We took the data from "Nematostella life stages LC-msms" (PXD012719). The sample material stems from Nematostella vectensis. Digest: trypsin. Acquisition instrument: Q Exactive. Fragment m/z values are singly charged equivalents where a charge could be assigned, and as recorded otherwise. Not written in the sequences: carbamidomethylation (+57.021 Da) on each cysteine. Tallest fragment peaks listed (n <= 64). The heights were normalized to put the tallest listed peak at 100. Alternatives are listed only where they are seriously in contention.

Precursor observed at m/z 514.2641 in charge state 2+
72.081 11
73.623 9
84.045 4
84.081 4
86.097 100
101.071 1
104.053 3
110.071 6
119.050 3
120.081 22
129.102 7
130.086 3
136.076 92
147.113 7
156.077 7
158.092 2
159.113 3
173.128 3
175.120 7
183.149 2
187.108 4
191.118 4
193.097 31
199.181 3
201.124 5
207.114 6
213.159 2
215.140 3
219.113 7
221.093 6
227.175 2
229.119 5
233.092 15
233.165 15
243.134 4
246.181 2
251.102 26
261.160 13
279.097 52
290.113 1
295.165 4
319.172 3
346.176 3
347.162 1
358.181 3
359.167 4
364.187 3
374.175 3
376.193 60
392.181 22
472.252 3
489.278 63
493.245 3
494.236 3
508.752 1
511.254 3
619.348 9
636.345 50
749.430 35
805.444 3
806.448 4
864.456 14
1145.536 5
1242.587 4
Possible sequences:
  YDLFTVNR, probability 70%
  YDFLTVNR, probability 5%
Observed mass: 1026.514 Da
Marked peaks (top candidate): imm. L/I (86.097); imm. Y (136.076); y4 (489.278); b2 (279.097); y5 (636.345); y6 (749.430); a2 (251.102); b3 (392.181); imm. F (120.081); internal LF-CO (233.165); y7 (864.456); internal LF (261.160); imm. V (72.081); y1 (175.120); internal TV (201.124); internal DL (229.119); internal TV-CO (173.128); y4-NH3 (472.252); a3 (364.187); b3-H2O (374.175); y1-NH3 (158.092)